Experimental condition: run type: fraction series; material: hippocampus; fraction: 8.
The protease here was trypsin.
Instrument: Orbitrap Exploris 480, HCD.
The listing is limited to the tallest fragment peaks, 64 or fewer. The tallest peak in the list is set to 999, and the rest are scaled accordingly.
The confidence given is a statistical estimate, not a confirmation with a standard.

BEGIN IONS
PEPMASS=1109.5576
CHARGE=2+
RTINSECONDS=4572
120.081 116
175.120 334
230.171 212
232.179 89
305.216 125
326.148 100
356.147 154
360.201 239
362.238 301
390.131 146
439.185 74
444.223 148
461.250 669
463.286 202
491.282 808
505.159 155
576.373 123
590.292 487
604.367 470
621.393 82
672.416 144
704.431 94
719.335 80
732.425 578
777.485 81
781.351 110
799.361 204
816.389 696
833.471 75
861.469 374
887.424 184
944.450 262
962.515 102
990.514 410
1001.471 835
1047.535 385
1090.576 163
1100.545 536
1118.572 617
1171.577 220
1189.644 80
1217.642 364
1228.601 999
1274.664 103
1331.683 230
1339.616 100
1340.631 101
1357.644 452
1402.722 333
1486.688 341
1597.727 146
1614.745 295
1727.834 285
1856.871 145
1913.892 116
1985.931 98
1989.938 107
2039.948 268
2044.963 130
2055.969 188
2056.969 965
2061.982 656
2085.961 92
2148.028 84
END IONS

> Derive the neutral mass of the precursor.
Computed: 2217.101 Da. Method: (m/z − 1.00728) × 2.

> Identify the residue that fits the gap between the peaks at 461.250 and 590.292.
For a gap of 129.042, the match is glutamate (E), with residue mass 129.043.

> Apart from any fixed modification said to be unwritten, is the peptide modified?
Reportable modification: yes; a TMTpro tag on the N-terminus.

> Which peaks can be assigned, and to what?
175.120: y1 +R
360.201: y3 +GQ
461.250: y4 +T
590.292: y5 +E
719.335: y6 +E
816.389: y7 +P
887.424: y8 +A
944.450: y9 +G
1001.471: y10 +G
1100.545: y11 +V
1171.577: y12 +A
1228.601: y13 +G
1357.644: y14 +E
1486.688: y15 +E
1614.745: y16 +Q
1727.834: y17 +L
1856.871: y18 +E
362.238: b1 +(tmtpro)-G
491.282: b2 +E
604.367: b3 +L
732.425: b4 +Q
861.469: b5 +E
990.514: b6 +E
1047.535: b7 +G
1118.572: b8 +A
1217.642: b9 +V
1274.664: b10 +G
1331.683: b11 +G
1402.722: b12 +A
444.223: y4-NH3
799.361: y7-NH3
1597.727: y16-NH3
463.286: a2
576.373: a3
704.431: a4
833.471: a5
962.515: a6
1090.576: a8
1189.644: a9
356.147: internal PEE
305.216: tag ion

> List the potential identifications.
(tmtpro)-GELQEEGAVGGAPEETGQR
Confidence in the match: high

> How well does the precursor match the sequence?
From the calculated m/z, 1109.5490, an error of +7.8 ppm follows.